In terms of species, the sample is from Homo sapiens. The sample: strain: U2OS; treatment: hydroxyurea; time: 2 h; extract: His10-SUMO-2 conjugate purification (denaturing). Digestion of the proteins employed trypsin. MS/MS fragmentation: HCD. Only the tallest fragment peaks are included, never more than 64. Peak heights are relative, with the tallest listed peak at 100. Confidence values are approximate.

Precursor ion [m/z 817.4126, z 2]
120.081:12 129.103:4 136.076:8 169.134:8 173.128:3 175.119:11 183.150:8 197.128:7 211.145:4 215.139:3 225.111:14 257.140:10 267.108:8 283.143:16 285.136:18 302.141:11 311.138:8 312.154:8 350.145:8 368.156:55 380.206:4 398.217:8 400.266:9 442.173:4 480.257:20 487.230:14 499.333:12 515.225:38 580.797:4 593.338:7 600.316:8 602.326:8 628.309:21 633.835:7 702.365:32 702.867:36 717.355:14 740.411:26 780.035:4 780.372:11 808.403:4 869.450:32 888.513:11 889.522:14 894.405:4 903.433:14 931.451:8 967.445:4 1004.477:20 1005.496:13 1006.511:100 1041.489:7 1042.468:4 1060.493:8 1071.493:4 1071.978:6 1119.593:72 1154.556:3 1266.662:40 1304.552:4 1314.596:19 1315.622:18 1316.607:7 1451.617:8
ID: TEHFIHEFISFAR (very high)
Modified residues: none
Molecular formula: C77H108N20O20
Calculated monoisotopic mass: 1632.8049 Da
Intensity explained: 64%
Bond coverage: 9 of 12
Protein: E3 ubiquitin-protein ligase Topors (TOPORS, Q9NS56)
Protein positions: 348-360
Organism: Homo sapiens
Measured neutral mass: 1632.811 Da
Ion assignments: 120.081 (immonium F) | 175.119 (y1+) | 257.140 (internal HF-CO) | 267.108 (internal EH) | 285.136 (internal HF) | 350.145 (b3-H2O+) | 368.156 (b3+) | 398.217 (internal HFI) | 480.257 (y4+) | 487.230 (a4+) | 515.225 (b4+) | 593.338 (y5+) | 600.316 (a5+) | 628.309 (b5+) | 633.835 (y10++) | 702.365 (y11++) | 702.867 (y11++ isotope) | 740.411 (y6+) | 808.403 (parent-H2O++) | 869.450 (y7+) | 894.405 (b7+) | 1006.511 (y8+) | 1119.593 (y9+) | 1154.556 (b9+) | 1266.662 (y10+)